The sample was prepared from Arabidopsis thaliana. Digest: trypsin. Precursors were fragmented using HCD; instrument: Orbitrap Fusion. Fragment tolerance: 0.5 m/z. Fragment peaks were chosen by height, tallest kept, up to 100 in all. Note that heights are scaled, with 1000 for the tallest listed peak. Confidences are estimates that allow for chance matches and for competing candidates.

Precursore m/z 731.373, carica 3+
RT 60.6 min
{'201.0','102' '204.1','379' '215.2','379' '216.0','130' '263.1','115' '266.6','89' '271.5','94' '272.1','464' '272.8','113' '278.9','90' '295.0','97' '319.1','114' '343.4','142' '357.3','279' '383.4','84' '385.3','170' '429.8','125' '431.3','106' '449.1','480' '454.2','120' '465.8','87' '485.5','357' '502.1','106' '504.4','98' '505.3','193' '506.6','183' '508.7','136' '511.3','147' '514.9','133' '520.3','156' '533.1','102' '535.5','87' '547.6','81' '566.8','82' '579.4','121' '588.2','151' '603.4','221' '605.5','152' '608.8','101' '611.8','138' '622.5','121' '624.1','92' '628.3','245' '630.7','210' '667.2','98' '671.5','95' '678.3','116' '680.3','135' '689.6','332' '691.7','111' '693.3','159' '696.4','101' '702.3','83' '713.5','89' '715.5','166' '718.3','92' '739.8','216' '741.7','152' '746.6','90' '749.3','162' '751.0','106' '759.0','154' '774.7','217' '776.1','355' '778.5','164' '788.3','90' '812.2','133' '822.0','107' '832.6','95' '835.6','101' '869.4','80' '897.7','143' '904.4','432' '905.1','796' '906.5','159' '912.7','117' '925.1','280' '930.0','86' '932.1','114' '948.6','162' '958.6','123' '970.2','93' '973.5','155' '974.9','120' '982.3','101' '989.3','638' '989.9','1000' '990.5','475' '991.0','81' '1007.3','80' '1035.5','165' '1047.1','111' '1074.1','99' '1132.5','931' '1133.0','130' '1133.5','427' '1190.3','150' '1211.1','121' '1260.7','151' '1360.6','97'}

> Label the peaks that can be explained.
y2 = 204.1 | y3 = 319.1 | y5 = 505.3 | y10 = 948.6 | y11 = 1035.5 | y12 = 1132.5 | y12++ = 566.8 | y13 = 1260.7 | y14++ = 680.3 | y18++ = 904.4 | y20++ = 989.9 | b2 = 215.2 | b3 = 272.1 | b4 = 385.3 | b11++ = 579.4 | b17-H2O++ = 835.6 | a4 = 357.3 | a5 = 504.4

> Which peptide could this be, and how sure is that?
1. TLGIFDADVKPSGDSALSVDGK | confident